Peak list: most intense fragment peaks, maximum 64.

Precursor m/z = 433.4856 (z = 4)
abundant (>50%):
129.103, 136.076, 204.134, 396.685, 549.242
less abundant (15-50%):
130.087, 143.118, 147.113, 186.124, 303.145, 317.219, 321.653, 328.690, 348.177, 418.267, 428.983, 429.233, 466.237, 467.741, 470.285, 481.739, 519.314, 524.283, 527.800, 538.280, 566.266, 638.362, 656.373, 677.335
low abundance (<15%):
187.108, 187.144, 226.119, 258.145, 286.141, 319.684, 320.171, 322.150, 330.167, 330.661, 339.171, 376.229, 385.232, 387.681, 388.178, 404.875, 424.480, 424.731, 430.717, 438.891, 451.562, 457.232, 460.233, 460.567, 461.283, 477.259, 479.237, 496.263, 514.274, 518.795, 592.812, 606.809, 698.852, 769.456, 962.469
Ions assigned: {"y1-H2O": 129.103, "y1-NH3": 130.087, "imm Y": 136.076, "y1": 147.113, "y2-H2O": 186.124, "y2-NH3": 187.108, "y2": 204.134, "int N(+0.98)GI": 286.141, "b2-NH3": 303.145, "y3": 317.219, "y6-H2O++": 319.684, "b2": 320.171, "y6++": 328.690, "b5-H2O++": 330.167, "b5-NH3++": 330.661, "b5++": 339.171, "y7-H2O++": 376.229, "y7++": 385.232, "b6-H2O++": 387.681, "b6-H2O++ isotope": 388.178, "b6++": 396.685, "b10+++": 404.875, "y4": 418.267, "precursor-H2O++++": 428.983, "precursor-NH3++++": 429.233, "y9-H2O++": 461.283, "y9++": 470.285, "b8++": 481.739, "int RNDK": 514.274, "y10-H2O++": 518.795, "y5": 519.314, "y10++": 527.800, "b9++": 538.280, "b4": 549.242, "b10++": 606.809, "y6-H2O": 638.362, "y6": 656.373, "b5": 677.335, "b12-H2O++": 698.852, "y7": 769.456, "b8": 962.469}
Proposed peptide: YRNDKN(+0.98)GIIHTTIGK [highly likely]
Mods: deamidation on N6; Chemical formula: C75H123N23O24; Monoisotopic mass: 1729.9111 Da; Mass error: +1.2 ppm; Protein match: Large ribosomal subunit protein uL1 (rplA, Q7N9A7); Residues: 163-177; Taxon: Photorhabdus laumondii

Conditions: The sample derives from Photorhabdus laumondii. The digest was prepared with trypsin. Instrument: Q Exactive.